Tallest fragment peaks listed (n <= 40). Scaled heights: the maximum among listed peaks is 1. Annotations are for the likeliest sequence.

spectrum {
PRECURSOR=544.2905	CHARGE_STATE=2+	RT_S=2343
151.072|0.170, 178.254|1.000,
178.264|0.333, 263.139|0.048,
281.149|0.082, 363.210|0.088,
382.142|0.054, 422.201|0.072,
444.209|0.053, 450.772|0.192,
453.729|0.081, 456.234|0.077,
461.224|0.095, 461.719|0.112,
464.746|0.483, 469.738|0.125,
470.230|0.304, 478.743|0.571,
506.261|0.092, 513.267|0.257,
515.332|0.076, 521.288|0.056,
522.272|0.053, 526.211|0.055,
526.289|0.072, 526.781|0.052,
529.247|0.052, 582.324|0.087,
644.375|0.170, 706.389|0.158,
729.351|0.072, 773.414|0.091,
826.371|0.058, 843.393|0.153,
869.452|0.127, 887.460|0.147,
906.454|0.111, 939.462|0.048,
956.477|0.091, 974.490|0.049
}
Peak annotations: [(515.332, "y4+"), (644.375, "y5+"), (773.414, "y6+"), (887.460, "y7+"), (974.490, "y8+"), (444.209, "b4+"), (729.351, "b6+"), (843.393, "b7+"), (422.201, "b7++"), (956.477, "b8+"), (478.743, "b8++"), (869.452, "y7-H2O+"), (826.371, "b7-NH3+"), (939.462, "b8-NH3+"), (469.738, "b8-H2O++"), (470.230, "b8-NH3++")]
Assignment: LSNEERNLL 99%
PTMs: none | Chemical formula: C45H78N14O17 | Monoisotopic mass: 1086.5669 Da | Error: -0.5 ppm | Share of listed intensity explained: 36% | Backbone bonds with an ion: 8 of 8 | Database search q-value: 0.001 | Residues whose order the peaks leave open: none

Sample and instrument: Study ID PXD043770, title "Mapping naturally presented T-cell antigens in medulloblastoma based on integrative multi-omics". Sample species: Homo sapiens. Experimental condition: material: brain tumor tissue; clinical group: medulloblastoma; extract: HLA class I immunoprecipitation (W6/32). Note that the peptides were measured with no protease digestion. Which instrument and fragmentation? Orbitrap Fusion Lumos and CID.